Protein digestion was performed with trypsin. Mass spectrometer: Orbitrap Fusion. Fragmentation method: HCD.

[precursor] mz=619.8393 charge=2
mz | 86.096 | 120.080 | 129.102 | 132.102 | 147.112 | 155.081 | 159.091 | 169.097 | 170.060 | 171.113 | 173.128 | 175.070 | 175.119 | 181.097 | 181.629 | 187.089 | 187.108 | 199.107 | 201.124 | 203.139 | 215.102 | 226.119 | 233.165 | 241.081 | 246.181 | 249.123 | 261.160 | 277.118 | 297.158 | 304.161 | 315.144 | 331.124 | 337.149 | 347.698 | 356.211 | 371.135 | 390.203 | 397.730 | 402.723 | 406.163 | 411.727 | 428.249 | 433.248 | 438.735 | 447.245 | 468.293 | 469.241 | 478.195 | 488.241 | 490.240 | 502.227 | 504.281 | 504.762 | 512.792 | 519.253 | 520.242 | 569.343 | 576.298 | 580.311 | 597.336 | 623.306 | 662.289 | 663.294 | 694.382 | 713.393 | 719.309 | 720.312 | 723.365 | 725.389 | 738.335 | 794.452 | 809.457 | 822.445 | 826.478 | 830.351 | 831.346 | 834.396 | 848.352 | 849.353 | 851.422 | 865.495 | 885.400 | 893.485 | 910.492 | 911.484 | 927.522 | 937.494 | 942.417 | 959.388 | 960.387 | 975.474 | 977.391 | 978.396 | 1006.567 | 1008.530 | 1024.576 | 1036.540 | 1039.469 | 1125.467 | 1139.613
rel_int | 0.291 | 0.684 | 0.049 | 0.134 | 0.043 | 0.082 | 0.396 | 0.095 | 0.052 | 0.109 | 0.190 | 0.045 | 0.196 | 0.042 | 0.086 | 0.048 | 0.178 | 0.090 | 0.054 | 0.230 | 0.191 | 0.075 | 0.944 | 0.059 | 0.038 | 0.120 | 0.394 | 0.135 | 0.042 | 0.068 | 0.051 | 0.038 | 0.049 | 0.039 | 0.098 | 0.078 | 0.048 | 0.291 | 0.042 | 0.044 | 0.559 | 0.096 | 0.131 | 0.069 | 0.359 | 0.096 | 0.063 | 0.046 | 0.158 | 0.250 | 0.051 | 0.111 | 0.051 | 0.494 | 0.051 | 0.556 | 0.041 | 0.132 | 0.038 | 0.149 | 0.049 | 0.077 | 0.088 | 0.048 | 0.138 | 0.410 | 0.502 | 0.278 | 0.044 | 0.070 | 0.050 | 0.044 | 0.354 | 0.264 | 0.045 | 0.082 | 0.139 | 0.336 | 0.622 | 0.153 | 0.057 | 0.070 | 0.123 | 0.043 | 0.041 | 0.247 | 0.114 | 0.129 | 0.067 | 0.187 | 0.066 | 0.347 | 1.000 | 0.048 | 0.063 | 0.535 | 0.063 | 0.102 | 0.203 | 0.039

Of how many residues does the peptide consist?
11 residues in total.

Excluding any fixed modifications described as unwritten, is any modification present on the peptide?
No.

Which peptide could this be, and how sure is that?
VDPTLREPQAL
Chance of being right: 99%

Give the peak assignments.
imm. L/I: 86.096
y1: 132.102
a2: 187.108
y2: 203.139
b2: 215.102
y4: 428.249
y9-NH3++: 504.281
y9++: 512.792
y6: 713.393
y7-NH3: 809.457
y7: 826.478
y8-NH3: 910.492
y8: 927.522
y9-H2O: 1006.567
y9: 1024.576
b9: 1036.540
y10: 1139.613